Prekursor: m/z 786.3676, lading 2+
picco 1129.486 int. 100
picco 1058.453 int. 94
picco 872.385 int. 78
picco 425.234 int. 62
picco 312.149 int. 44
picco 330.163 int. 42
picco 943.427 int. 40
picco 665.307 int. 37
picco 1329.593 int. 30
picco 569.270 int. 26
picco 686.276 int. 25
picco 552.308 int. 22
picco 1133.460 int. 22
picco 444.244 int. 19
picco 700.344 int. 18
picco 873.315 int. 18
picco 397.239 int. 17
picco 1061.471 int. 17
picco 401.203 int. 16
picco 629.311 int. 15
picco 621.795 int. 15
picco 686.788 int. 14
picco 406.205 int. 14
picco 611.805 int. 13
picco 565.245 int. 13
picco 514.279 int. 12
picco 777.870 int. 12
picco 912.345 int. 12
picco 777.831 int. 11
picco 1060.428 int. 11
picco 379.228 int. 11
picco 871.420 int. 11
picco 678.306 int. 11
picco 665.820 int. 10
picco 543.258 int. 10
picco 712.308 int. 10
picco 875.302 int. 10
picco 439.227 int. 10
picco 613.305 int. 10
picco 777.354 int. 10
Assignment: EISLADAGT[Dehydrated]YYC[Carbamidomethyl]VK
Posterior probability: 0.85
Alternatives: anything else (prob. 0.15)
Modified residues: dehydration on T9 and carbamidomethylation on C12 | Calculated monoisotopic mass: 1570.7337 Da | Error: -8.3 ppm | Share of listed intensity explained: 68% | Bond coverage: 8 of 13 | Measured neutral mass: 1570.721 Da | Order not shown by the fragments: E1-I2, G8-Y10, C12-K14
Matched peaks:
- 312.15: b(3)-H2O
- 330.16: b(3)
- 406.21: y(3)
- 425.23: b(4)-H2O
- 514.28: b(5)
- 565.25: y(10)²⁺
- 569.27: y(4)
- 621.80: y(11)²⁺
- 629.31: b(6)
- 665.31: y(12)²⁺
- 700.34: b(7)
- 777.35: precursor-H2O²⁺
- 777.87: precursor-NH3²⁺
- 872.39: y(7)
- 943.43: y(8)
- 1058.45: y(9)
- 1129.49: y(10)
- 1329.59: y(12)

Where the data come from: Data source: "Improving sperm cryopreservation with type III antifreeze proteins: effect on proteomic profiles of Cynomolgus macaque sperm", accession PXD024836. Sample details: organism: Macaca fascicularis; material: sperm. Digestion enzyme: trypsin. The instrument was timsTOF Pro.